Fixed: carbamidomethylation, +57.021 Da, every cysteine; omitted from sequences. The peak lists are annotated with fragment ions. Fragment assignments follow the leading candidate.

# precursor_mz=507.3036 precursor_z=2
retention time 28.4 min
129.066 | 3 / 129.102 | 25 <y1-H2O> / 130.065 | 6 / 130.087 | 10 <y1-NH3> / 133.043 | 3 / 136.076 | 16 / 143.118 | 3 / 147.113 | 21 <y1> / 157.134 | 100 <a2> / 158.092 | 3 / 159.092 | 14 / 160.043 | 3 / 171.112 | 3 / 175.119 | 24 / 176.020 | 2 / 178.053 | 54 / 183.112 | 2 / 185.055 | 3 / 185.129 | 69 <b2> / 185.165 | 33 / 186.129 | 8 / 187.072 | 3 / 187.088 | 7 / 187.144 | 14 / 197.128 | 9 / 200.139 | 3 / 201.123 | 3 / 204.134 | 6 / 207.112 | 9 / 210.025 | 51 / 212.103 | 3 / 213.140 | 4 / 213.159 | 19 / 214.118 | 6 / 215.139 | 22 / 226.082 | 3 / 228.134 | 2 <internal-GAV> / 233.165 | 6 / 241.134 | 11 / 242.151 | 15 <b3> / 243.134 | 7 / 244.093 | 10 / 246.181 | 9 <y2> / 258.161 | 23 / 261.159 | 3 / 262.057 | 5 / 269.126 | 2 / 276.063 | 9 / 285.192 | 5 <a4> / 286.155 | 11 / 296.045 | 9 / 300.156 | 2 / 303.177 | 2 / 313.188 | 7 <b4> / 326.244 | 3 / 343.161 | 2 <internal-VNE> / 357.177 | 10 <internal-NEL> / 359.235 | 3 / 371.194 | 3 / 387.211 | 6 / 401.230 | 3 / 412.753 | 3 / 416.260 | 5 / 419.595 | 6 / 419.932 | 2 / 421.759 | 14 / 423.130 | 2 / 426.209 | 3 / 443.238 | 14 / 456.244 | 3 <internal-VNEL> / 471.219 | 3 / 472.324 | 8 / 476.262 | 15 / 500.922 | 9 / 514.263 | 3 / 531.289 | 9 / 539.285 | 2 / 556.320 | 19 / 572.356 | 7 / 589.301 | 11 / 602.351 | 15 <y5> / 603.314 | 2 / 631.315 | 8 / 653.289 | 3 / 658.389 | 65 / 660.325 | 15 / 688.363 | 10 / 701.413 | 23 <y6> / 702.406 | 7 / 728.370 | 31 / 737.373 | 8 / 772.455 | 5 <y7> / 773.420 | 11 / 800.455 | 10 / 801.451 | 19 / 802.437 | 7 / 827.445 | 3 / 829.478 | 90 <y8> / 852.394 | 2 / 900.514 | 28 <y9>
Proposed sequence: LAGAVNELVK, confident, 99%
Molecular formula: C45H80N12O14
Precursor error: +0.9 ppm
Bond coverage: 7 of 9
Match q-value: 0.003
Observed mass: 1012.593 Da

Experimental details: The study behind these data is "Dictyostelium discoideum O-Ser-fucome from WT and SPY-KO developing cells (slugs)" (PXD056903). organism=Dictyostelium discoideum. O-fucosylated proteins of Dictyostelium discoideum slugs were captured by immunoprecipitation with anti-O-Ser-fucose antibodies. Wild-type AX3 was compared with a spy knockout lacking the O-fucosyltransferase, using three biological replicates with three technical replicates each. Sample details: strain: AX3; genotype: wild type; treatment: immunoprecipitation with anti-O-Ser-fucose antibody; extract: anti-FOS immunoprecipitate. Peptides were generated by digestion with trypsin. Precursors were fragmented using HCD; instrument: Q Exactive Plus.